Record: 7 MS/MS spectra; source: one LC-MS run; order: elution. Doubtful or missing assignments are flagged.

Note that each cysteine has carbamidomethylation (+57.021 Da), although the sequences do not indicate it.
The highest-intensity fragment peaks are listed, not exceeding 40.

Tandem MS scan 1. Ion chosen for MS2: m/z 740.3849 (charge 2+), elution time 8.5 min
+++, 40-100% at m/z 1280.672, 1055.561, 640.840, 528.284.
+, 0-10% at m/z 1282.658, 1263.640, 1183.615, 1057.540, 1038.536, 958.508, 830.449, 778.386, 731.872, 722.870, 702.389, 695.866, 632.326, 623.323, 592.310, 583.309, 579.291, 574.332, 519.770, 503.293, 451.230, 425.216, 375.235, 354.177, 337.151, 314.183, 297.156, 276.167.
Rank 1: AQPQPQQQAQVTR 0.99
Theoretical neutral mass: 1478.7590 Da
Bond coverage: 10 of 12
Identified fragments:
276.167 → y2
297.156 → b3
354.177 → int(QPQ)
375.235 → y3
425.216 → b4
451.230 → int(QPQP)
503.293 → y4
519.770 → y9-NH3^2
528.284 → y9^2
574.332 → y5
579.291 → int(PQPQQ)
583.309 → y10-H2O^2
592.310 → y10^2
640.840 → y11^2
695.866 → y12-H2O^2
702.389 → y6
731.872 → prec-NH3^2
778.386 → b7
830.449 → y7
958.508 → y8
1038.536 → y9-NH3
1055.561 → y9
1183.615 → y10
1263.640 → y11-NH3
1280.672 → y11

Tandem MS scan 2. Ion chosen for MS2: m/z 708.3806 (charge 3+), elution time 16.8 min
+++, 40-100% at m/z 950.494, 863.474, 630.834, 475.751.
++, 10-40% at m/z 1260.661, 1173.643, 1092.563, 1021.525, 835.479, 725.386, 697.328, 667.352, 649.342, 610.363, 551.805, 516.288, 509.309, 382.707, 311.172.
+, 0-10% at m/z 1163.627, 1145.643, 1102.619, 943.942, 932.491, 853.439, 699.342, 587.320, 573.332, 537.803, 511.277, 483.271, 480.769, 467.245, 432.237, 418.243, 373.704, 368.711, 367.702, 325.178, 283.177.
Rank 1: ASRPAPSPVPAAAPQDTPPAPK 0.99
Theoretical neutral mass: 2122.1171 Da
Bond coverage: 12 of 21
Identified fragments:
311.172 → int(PAAA)
325.178 → b7-H2O^2
373.704 → b8-H2O^2
382.707 → b8^2
432.237 → b9^2
467.245 → y9-NH3^2
475.751 → y9^2
480.769 → b10^2
483.271 → b5
509.309 → y5
511.277 → y10^2
516.288 → b11^2
551.805 → b12^2
587.320 → b13^2
610.363 → y6
630.834 → y13^2
649.342 → b7-H2O
667.352 → b7
725.386 → y7
835.479 → a9
853.439 → y8
863.474 → b9
932.491 → y9-H2O
950.494 → y9
1021.525 → y10
1092.563 → y11
1102.619 → b12
1145.643 → a13
1163.627 → y12
1173.643 → b13
1260.661 → y13

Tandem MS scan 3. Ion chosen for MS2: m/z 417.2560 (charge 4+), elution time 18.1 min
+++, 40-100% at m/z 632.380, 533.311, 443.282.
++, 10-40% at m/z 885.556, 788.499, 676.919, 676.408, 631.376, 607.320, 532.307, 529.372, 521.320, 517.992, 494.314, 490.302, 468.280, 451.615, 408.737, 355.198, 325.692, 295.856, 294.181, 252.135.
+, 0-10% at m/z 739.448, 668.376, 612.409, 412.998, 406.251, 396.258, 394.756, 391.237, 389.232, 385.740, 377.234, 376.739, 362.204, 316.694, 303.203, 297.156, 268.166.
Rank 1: NAKPEKIPGLKPVFK 0.99
Theoretical neutral mass: 1664.9978 Da
Bond coverage: 8 of 14
Identified fragments:
268.166 → int(IPG)
294.181 → y2
295.856 → y8^3
297.156 → b3-NH3
355.198 → int(KPE)
391.237 → b7^2
394.756 → y7^2
396.258 → int(KIPG)
412.998 → prec-NH3^4
443.282 → y8^2
451.615 → y12^3
468.280 → int(PEKI)
490.302 → y4
494.314 → y13^3
517.992 → y14^3
668.376 → b6
676.919 → y12^2
788.499 → y7
885.556 → y8

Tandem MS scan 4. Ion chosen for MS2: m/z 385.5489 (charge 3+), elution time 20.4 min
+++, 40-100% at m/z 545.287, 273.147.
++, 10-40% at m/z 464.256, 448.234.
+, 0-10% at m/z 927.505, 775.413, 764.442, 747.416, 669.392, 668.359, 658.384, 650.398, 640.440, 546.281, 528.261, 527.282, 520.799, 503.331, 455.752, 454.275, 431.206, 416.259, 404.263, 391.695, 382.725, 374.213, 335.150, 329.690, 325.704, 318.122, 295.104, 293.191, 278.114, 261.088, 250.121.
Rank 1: GGIYNFVTKR 0.90
Theoretical neutral mass: 1153.6244 Da
Bond coverage: 6 of 9
Identified fragments:
325.704 → y5^2
374.213 → y6-NH3^2
382.725 → y6^2
404.263 → y3
464.256 → y7^2
503.331 → y4
520.799 → y8^2
650.398 → y5
747.416 → y6-NH3
764.442 → y6
927.505 → y7

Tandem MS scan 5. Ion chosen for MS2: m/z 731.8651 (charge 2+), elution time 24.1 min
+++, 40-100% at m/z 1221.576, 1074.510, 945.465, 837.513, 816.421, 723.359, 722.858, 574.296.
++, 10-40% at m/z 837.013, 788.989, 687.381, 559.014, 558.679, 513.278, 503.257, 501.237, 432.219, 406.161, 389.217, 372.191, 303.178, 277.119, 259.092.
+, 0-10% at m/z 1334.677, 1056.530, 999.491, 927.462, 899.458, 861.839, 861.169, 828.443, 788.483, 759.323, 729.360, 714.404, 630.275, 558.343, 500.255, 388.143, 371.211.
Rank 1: QLFEEELAAEQR 0.99
Theoretical neutral mass: 1461.7100 Da
Bond coverage: 10 of 11
Identified fragments:
259.092 → int(EE)
277.119 → int(FE)
303.178 → y2
371.211 → b3-H2O
372.191 → b3-NH3
389.217 → b3
406.161 → int(FEE)
432.219 → y3
500.255 → b4-H2O
501.237 → b4-NH3
503.257 → y4
574.296 → y5
630.275 → b5-NH3
687.381 → y6
722.858 → prec-H2O^2
723.359 → prec-NH3^2
759.323 → b6-NH3
816.421 → y7
927.462 → y8-H2O
945.465 → y8
1074.510 → y9
1221.576 → y10
1334.677 → y11

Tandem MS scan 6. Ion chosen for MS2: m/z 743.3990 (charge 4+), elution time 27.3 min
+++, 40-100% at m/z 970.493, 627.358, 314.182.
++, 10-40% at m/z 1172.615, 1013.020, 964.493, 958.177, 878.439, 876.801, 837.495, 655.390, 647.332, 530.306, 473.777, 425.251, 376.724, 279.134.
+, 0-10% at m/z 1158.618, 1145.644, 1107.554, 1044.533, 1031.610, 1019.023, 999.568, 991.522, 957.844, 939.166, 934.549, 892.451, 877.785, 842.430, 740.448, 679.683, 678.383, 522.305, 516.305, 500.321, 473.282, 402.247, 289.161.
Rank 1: VGSVGVRPPPPPFDGASHAGGPPPLPGALGGR 0.99
Theoretical neutral mass: 2969.5624 Da
Bond coverage: 18 of 31
Identified fragments:
289.161 → y3
314.182 → y7^2
376.724 → b8^2
402.247 → y4
425.251 → b9^2
473.282 → y5
473.777 → b10^2
516.305 → y11^2
522.305 → b11^2
530.306 → y6
627.358 → y7
647.332 → b21^3
655.390 → b7
679.683 → b22^3
740.448 → y8
837.495 → y9
842.430 → y19^2
876.801 → y28^3
934.549 → y10
957.844 → y31^3
958.177 → y31^3 M+1
964.493 → y21^2
970.493 → b21^2
1013.020 → y22^2
1019.023 → b22^2
1031.610 → y11
1107.554 → b24-NH3^2
1145.644 → y13
1172.615 → b25^2

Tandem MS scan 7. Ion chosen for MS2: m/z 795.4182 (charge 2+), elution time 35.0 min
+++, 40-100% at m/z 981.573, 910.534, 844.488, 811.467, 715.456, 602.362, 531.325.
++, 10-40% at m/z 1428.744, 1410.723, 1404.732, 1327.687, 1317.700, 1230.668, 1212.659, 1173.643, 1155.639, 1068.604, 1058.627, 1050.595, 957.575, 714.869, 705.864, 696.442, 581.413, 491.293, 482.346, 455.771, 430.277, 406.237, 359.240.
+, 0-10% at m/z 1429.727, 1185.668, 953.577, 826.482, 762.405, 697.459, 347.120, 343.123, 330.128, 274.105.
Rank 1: QEFPFAEVVPISAR 0.60
Identified fragments:
1185.668 → y11
Apparently also in the isolation window: RVLIVDDVASSGDTLELATALAR, 3+, precursor 795.77. Ions: y3 359.240, y4 430.277, b4 482.346, y5 531.325, b5 581.413, y6 602.362, b6 696.442, b7 811.467, y8 844.488, b8 910.534, y9 957.575, b9 981.573, y10 1058.627, b10 1068.604, b11 1155.639, y11 1173.643, b12 1212.659, y12 1230.668, y13 1317.700, b13 1327.687, y14 1404.732

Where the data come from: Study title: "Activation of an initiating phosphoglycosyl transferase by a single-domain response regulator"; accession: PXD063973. The sample was sourced from Myxococcus xanthus DK 1622. Protease used: trypsin. Run on Orbitrap Exploris 480, fragmented with HCD.